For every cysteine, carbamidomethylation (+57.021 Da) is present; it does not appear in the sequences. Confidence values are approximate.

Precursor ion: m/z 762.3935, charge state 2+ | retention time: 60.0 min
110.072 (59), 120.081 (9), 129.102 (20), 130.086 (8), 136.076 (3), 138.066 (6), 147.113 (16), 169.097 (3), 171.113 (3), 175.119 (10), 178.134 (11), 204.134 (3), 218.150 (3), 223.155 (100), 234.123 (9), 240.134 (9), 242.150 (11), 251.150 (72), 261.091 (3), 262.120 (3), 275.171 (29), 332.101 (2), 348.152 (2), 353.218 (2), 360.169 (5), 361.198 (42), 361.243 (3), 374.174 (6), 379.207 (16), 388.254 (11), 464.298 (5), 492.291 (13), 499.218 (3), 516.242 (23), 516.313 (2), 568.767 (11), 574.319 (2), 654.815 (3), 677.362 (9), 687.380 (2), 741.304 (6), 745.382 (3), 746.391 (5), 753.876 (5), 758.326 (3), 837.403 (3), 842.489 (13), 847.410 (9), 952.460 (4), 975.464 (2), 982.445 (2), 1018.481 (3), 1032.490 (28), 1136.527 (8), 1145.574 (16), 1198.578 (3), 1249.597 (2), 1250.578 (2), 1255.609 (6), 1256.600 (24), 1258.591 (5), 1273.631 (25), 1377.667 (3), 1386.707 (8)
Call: HIQIGQCGNQIGAK (very strong, 99%)
Modifications: only the fixed ones
Molecular formula: C63H106N22O20S
Calculated mass: 1522.7674 Da
Share of listed intensity explained: 75%
Taxon: Homo sapiens
Neutral mass: 1522.772 Da
Order not shown by the fragments: G8-N9
Assignments: 147.113: y1; 218.150: y2; 275.171: y3; 388.254: y4; 516.313: y5; 687.380: y7; 847.410: y8; 975.464: y9; 1032.490: y10; 1145.574: y11; 1273.631: y12; 1386.707: y13; 251.150: b2; 379.207: b3; 492.291: b4; 837.403: b7; 1136.527: b10; 568.767: b10++; 1249.597: b11; 1377.667: b13; 129.102: y1-H2O; 130.086: y1-NH3; 1256.600: y12-NH3; 361.198: b3-H2O; 223.155: a2; 464.298: a4; 753.876: precursor-NH3++; 171.113: internal-IG; 242.150: internal-IQ; 332.101: internal-CGN; 110.072: imm(H)

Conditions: Taxon: Homo sapiens. Experimental condition: material: peripheral blood mononuclear cell nuclear extract; treatment: none (nuclear proteome); extract: nuclear extract, FASP digest; method: label-free, SAX fractionation; fraction: SAX pH 11. Fragmented by HCD.